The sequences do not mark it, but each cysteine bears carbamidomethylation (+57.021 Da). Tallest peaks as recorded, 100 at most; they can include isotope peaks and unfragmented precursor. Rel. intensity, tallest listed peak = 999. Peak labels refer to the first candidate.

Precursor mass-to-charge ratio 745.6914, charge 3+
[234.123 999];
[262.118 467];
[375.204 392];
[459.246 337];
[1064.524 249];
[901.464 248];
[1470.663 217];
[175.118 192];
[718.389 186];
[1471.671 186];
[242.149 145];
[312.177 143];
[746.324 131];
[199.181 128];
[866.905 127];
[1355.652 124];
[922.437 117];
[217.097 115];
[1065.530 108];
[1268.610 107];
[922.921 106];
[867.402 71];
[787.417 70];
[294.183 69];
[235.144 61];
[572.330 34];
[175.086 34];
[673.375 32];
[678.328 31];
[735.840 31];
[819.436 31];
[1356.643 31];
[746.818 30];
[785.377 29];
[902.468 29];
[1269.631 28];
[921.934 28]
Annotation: 175.118 is y1 +R | 312.177 is y2 +H | 459.246 is y3 +F | 572.330 is y4 +I | 673.375 is y5 +T | 787.417 is y6 +N | 901.464 is y7 +N | 1064.524 is y8 +Y | 1268.610 is y10 +GF | 1355.652 is y11 +S | 678.328 is y11^2+ | 1470.663 is y12 +D | 735.840 is y12^2+ | 785.377 is y13^2+ +V | 866.905 is y14^2+ +Y | 262.118 is b2 +NF | 375.204 is b3 +L | 921.934 is y15-H2O^2+ | 234.123 is a2 | 242.149 is internal LQ | 867.402 is y14^2+ M+1 | 902.468 is y7 M+1 | 1065.530 is y8 M+1 | 1471.671 is y12 M+1
Potential peptides:
1. NFLQYVDSGFYNNTIFHR, 99%
Modifications: none; Chemical formula: C104H143N27O29; Theoretical neutral mass: 2234.0545 Da; Mass error: -1.0 ppm; Explained intensity: 80%; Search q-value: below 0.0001; Protein match: Peptidyl-prolyl cis-trans isomerase (ppiA, Q88EC5); Precursor neutral mass: 2234.052 Da; Order taken from the database: N1-F2, G9-F10

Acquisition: Sample organism: Pseudomonas putida KT2440. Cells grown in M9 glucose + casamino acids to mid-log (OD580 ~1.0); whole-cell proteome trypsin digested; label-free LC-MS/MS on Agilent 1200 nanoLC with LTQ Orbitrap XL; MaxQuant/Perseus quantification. The sample: strain: PaW85 (KT2440 isogenic); material: whole cells; genotype: wild type; medium: M9 glucose + casamino acids; time: mid-log phase. Cleavage enzyme: trypsin. MS used: LTQ Orbitrap XL.